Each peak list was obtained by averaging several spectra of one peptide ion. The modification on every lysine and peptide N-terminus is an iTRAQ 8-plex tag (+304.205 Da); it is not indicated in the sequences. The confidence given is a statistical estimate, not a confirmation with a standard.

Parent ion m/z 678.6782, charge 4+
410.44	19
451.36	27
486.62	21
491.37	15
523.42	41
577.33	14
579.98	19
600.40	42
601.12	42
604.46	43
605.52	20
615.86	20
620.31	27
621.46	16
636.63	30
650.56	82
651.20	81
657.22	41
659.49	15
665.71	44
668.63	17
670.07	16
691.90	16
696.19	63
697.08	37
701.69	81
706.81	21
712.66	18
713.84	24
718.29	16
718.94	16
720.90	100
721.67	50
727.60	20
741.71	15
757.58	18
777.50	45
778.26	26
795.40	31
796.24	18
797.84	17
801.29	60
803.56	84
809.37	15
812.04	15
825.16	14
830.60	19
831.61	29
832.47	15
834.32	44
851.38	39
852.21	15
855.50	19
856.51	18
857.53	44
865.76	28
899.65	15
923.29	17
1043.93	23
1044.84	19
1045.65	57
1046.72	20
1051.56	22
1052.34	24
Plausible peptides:
1) IRPPGFINLQILPELVKR [secure]
Mods: only the fixed ones
Formula: C113[13C]14H215N33[15N]2O29
Theoretical neutral mass: 2710.6835 Da
Explained intensity: 20%
Taxon: Arabidopsis thaliana
Stretches of unproven order: I1-N8, P13-E14, L15-R18
Ions assigned:
410.44 → y4++
600.40 → b8++
636.63 → y8++
657.22 → b9++
720.90 → b10++
777.50 → b11++
834.32 → b12++
1045.65 → y6+
1046.72 → y6+ M+1

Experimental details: The sample was prepared from Arabidopsis thaliana. MS2 fragmentation method: CID. Expect fragment mass errors of up to 0.5 m/z.